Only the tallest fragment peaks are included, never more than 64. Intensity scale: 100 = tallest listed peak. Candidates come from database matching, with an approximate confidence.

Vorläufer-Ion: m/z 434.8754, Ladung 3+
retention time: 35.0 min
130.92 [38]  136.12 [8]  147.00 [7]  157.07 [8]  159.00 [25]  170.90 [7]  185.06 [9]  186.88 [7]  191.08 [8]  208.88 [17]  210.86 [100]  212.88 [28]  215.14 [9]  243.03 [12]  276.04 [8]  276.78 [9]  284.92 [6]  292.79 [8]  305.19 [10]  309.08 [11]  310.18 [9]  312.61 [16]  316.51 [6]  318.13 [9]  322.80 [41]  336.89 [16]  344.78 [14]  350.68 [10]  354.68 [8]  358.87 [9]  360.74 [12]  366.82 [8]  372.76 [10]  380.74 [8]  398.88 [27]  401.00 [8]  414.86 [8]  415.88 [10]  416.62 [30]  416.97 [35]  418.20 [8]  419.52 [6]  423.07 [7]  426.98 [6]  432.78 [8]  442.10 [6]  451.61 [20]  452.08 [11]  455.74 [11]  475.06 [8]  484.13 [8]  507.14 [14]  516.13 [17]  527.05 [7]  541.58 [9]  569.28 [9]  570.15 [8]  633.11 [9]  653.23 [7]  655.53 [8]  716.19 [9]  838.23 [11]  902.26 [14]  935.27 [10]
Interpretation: SAIESVM(ox)QEHR (confidence 95%)
Modified residues: oxidation on M7; Precursor mass error: +0.7 ppm; Share of listed intensity explained: 19%; Cleavages seen: 5 of 10; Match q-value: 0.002; Source protein: Acetyl-coenzyme A synthetase (acsA, P31638); Position in protein: 2-12; Taxon: Cupriavidus necator; Precursor neutral mass: 1301.604 Da
Peak labels:
130.92,a2
159.00,b2
344.78,y8^3
358.87,y5^2 or b7-H2O^2
401.00,b4
451.61,y7^2
516.13,y8^2
569.28,y4
716.19,y5
902.26,y7

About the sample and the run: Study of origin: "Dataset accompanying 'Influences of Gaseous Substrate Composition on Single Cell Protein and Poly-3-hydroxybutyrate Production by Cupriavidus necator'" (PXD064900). Sample source (organism): Cupriavidus necator H16. Sample details: strain: H16 (ATCC 17699); material: cell pellet; medium: defined minimal medium DSM 55 modified. The peptides result from digestion with trypsin. Instrument = Orbitrap Fusion Lumos. Fragment tolerance: 0.5 m/z.